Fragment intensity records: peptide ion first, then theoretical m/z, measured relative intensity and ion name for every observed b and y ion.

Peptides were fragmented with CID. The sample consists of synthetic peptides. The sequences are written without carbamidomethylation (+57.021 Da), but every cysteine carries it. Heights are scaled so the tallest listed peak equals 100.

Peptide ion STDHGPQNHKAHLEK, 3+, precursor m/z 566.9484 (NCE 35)
189.087 2 b(2)
195.123 1 y(3)^2
249.601 1 b(5)^2
276.155 10 y(2)
304.114 4 b(3)
362.156 2 b(7)^2
363.219 2 y(6)^2
389.239 5 y(3)
419.178 1 b(8)^2
431.748 40 y(7)^2
441.173 18 b(4)
488.770 69 y(8)^2
526.298 22 y(4)
551.755 66 b(10)^2
552.799 8 y(9)^2
587.273 11 b(11)^2
597.336 26 y(5)
601.325 11 y(10)^2
629.836 81 y(11)^2
655.803 16 b(12)^2
698.366 28 y(12)^2
723.306 2 b(7)
725.430 19 y(6)
755.879 35 y(13)^2
776.866 100 b(14)^2
837.349 5 b(8)
862.489 1 y(7)
974.407 2 b(9)
1258.665 1 y(11)

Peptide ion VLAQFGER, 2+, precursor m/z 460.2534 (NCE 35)
175.119 1 y(1)
213.160 31 b(2)
254.629 1 y(4)^2
284.197 7 b(3)
304.162 2 y(2)
318.659 1 y(5)^2
354.177 6 y(6)^2
361.183 11 y(3)
410.719 5 y(7)^2
412.255 7 b(4)
508.251 20 y(4)
559.324 6 b(5)
616.345 1 b(6)
636.310 16 y(5)
707.347 100 y(6)
745.388 2 b(7)
820.431 4 y(7)

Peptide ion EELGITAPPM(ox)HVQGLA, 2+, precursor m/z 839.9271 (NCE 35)
259.092 1 b(2)
260.160 1 y(3)
372.177 1 b(3)
388.219 1 y(4)
429.198 3 b(4)
434.721 1 y(8)^2
483.247 1 y(9)^2
487.287 1 y(5)
518.766 1 y(10)^2
542.282 5 b(5)
569.290 1 y(11)^2
596.787 1 b(11)^2
624.346 2 y(6)
643.330 4 b(6)
646.321 1 b(12)^2
654.342 2 y(13)^2
710.350 9 b(13)^2
710.884 9 y(14)^2
714.367 21 b(7)
738.861 3 b(14)^2
771.382 2 y(7)
775.406 2 y(15)^2
795.403 18 b(15)^2
811.420 4 b(8)
868.435 3 y(8)
908.472 1 b(9)
965.487 100 y(9)
1036.524 18 y(10)
1055.508 1 b(10)
1137.572 26 y(11)
1192.567 1 b(11)
1250.656 2 y(12)
1291.635 2 b(12)
1307.678 3 y(13)
1419.694 1 b(13)
1420.762 1 y(14)
1476.715 1 b(14)
1549.804 1 y(15)

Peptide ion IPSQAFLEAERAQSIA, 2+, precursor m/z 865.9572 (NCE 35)
290.171 2 y(3)
298.176 2 b(3)
418.230 4 y(4)
423.227 1 y(8)^2
426.235 6 b(4)
489.267 3 y(5)
497.272 10 b(5)
544.291 1 y(10)^2
621.828 4 b(11)^2
644.340 26 b(6)
645.368 44 y(6)
653.344 1 y(12)^2
657.346 11 b(12)^2
717.373 1 y(13)^2
721.375 95 b(13)^2
757.424 22 b(7)
760.889 1 y(14)^2
764.891 92 b(14)^2
774.410 34 y(7)
809.415 40 y(15)^2
821.433 100 b(15)^2
845.448 64 y(8)
886.467 16 b(8)
957.504 14 b(9)
974.490 72 y(9)
1086.547 15 b(10)
1087.574 68 y(10)
1234.643 59 y(11)
1242.648 25 b(11)
1305.680 32 y(12)
1313.685 26 b(12)
1433.738 8 y(13)
1441.743 20 b(13)
1520.770 18 y(14)
1528.775 7 b(14)
1617.823 2 y(15)
1641.859 1 b(15)